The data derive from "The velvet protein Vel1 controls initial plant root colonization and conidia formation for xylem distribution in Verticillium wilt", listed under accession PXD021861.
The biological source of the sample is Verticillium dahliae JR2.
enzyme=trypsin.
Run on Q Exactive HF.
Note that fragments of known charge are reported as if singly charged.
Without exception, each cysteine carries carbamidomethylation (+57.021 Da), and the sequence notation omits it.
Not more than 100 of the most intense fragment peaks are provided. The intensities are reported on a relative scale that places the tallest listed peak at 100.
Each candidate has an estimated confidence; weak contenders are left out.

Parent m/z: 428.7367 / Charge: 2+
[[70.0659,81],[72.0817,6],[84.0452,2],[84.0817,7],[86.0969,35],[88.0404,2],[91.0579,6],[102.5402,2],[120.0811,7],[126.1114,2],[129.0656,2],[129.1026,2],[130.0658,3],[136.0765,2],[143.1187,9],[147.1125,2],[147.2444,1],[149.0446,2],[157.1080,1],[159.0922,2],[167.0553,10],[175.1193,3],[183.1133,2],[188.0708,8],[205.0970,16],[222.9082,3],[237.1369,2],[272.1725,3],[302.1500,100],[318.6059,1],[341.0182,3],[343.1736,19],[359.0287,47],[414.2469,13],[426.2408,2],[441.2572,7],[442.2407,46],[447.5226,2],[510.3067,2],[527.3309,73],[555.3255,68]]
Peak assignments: 205.0970 y1 +W; 302.1500 y2 +P; 343.1736 b3 +RGE; 442.2407 b4 +V; 555.3255 b5 +L; 414.2469 a4; 527.3309 a5; 70.0659 imm(P); 72.0817 imm(V); 84.0452 imm(E-H2O); 86.0969 imm(L/I); 159.0922 imm(W)
Likeliest peptide: RGEVLPW 98%
Modifications: none; Chemical formula: C40H61N11O10; Calculated monoisotopic mass: 855.4603 Da; Cleavages seen: 4 of 6; Protein: Short chain dehydrogenase (BJF96_g10302, A0AA45AH17); Precursor neutral mass: 855.459 Da; Residues the ladder does not order: R1-E3